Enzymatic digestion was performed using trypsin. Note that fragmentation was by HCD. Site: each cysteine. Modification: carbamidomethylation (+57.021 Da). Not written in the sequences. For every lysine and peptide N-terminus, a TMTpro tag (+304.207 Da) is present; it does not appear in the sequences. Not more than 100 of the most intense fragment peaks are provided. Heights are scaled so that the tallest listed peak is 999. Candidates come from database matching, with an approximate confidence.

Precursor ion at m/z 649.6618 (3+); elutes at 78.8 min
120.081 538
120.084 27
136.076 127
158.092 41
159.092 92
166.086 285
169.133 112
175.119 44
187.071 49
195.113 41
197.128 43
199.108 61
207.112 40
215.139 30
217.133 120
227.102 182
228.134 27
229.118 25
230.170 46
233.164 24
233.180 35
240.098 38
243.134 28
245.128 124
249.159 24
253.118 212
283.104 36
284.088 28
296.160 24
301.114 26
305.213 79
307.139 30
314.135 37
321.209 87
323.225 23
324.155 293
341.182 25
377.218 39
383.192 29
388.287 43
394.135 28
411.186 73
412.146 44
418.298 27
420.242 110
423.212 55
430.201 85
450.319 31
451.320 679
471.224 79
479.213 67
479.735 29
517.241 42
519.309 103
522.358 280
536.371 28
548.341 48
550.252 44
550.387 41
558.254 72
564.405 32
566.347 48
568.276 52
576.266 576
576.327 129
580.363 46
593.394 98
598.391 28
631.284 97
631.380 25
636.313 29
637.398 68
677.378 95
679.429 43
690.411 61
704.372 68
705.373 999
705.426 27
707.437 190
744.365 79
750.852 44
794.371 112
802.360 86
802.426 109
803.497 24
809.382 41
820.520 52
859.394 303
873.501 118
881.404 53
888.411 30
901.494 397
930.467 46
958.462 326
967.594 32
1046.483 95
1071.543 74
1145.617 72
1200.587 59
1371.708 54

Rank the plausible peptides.
DVGEPVPFPEPPESF [0.99]

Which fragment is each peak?
120.081 (F immonium), 166.086 (y1), 253.118 (y2), 305.213 (whole tag), 314.135 (internal-PES), 324.155 (internal-PEP), 383.192 (internal-VGEP), 411.186 (internal-PPES), 420.242 (b1), 471.224 (internal-PFPE), 479.213 (y4), 519.309 (b2), 550.252 (internal-PEPPE), 558.254 (y5-18), 568.276 (internal-PFPEP), 576.266 (y5), 576.327 (b3), 677.378 (a4), 705.373 (b4), 802.360 (y7), 802.426 (b5), 873.501 (a6), 901.494 (b6), 1046.483 (y9), 1145.617 (b8), 1371.708 (b10)